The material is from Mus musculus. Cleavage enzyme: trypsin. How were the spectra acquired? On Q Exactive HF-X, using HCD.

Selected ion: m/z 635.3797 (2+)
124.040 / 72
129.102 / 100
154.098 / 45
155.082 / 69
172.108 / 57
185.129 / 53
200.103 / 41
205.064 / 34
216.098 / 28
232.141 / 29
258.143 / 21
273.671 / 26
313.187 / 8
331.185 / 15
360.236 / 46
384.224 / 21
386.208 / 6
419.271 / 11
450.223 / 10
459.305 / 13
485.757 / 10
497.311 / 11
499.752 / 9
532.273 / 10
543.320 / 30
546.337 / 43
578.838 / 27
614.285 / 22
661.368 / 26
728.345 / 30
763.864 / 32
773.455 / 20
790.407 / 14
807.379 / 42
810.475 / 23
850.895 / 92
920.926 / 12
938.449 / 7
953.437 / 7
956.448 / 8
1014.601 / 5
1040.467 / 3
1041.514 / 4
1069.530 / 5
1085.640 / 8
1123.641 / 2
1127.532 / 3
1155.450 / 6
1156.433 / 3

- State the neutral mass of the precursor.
  Subtract 1.00728 from the m/z and multiply the result by 2: 1268.745 Da.

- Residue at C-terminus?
  That is lysine (K).

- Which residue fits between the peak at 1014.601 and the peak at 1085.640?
  For a gap of 71.039, the match is alanine (A), with residue mass 71.037.

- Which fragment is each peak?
  129.10 -> y1-H2O, 185.13 -> b2, 543.32 -> y9²⁺, 578.84 -> y10²⁺, 258.14 -> y2-NH3, 384.22 -> b4, 773.46 -> y6, 497.31 -> b5, 532.27 -> y4, 1085.64 -> y9, 386.21 -> y3-H2O, 1014.60 -> y8, 1123.64 -> b10

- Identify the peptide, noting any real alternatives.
    IAAQLLKQEQK (secure)

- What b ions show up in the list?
  b2, b4, b5 and b10.

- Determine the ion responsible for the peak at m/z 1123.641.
  m/z 1123.641 is identified as b10, representing the first 10 residues (IAAQLLKQEQ), charge 1+.